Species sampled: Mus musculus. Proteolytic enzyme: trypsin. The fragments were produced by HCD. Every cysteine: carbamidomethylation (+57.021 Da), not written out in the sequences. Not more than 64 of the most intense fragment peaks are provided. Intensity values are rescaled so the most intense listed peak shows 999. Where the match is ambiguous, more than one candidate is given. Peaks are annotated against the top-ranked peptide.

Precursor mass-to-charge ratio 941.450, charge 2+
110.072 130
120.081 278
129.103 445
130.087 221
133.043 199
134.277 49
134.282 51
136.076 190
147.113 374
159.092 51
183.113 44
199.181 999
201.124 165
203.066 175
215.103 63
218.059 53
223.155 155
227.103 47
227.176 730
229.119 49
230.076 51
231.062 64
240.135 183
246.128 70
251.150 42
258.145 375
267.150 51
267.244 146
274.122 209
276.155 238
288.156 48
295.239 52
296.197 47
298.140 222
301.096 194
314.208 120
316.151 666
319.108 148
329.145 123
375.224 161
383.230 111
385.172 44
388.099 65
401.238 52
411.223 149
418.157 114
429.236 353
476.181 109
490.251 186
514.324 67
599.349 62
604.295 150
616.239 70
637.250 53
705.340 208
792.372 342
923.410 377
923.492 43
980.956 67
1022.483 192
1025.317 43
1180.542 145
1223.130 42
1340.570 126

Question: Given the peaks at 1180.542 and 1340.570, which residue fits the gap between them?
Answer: The residue mass of cysteine (C) with carbamidomethylation is 160.031, which matches the gap of 160.028.

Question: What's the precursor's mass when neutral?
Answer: 1880.885 Da. Working: subtract the proton mass 1.00728 from the m/z, then multiply by 2.

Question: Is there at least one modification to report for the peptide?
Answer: Nope.

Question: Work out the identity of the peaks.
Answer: 147.113 y(1); 276.155 y(2); 375.224 y(3); 490.251 y(4); 604.295 y(5); 705.340 y(6); 792.372 y(7); 923.410 y(8); 1022.483 y(9); 1180.542 y(11); 1340.570 y(12); 227.176 b(2); 314.208 b(3); 429.236 b(4); 129.103 y(1)-H2O; 130.087 y(1)-NH3; 258.145 y(2)-H2O; 296.197 b(3)-H2O; 411.223 b(4)-H2O; 199.181 a(2); 401.238 a(4); 183.113 internal LS-H2O; 201.124 internal LS; 203.066 internal SD; 215.103 internal DV; 218.059 internal CG; 229.119 internal DL; 230.076 internal ND; 246.128 internal LC-CO; 274.122 internal LC; 298.140 internal LSD-H2O; 301.096 internal CGT-H2O; 316.151 internal LSD; 319.108 internal CGT; 329.145 internal NDV; 418.157 internal STND; 476.181 internal SDLC; 133.043 immonium C(cam)

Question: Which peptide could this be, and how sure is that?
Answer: LLSDLCGTVMSTNDVEK [high, 99%]